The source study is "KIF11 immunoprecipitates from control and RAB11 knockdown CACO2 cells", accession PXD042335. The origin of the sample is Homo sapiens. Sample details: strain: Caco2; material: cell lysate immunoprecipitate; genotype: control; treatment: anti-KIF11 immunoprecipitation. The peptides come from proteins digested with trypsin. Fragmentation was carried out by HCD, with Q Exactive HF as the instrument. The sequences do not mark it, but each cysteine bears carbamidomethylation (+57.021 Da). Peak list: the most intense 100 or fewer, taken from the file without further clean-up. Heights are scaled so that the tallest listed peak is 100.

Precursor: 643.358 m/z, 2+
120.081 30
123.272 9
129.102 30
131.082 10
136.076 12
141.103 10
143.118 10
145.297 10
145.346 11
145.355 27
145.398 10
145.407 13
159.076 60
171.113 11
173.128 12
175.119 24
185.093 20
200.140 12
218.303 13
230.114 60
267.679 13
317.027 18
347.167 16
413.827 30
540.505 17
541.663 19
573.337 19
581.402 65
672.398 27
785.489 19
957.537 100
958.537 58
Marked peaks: y_1 175.12, y_3 347.17, y_5 573.34, y_6 672.40, y_7 785.49, y_9 957.54, b_2 159.08, b_3 230.11, a_2 131.08, AV-CO internal 143.12, AV internal 171.11, y_9+i 958.54
Ranking:
* TGAVGDLVIIGDR | almost certain, 99%
Formula: C55H96N16O19
Matched intensity: 52%
From protein: Alanine--tRNA ligase, mitochondrial (AARS2, Q5JTZ9)
Protein positions: 757-769
Species: Homo sapiens
Order not fixed by the main ion series: T1-G2, G5-D6, G11-D12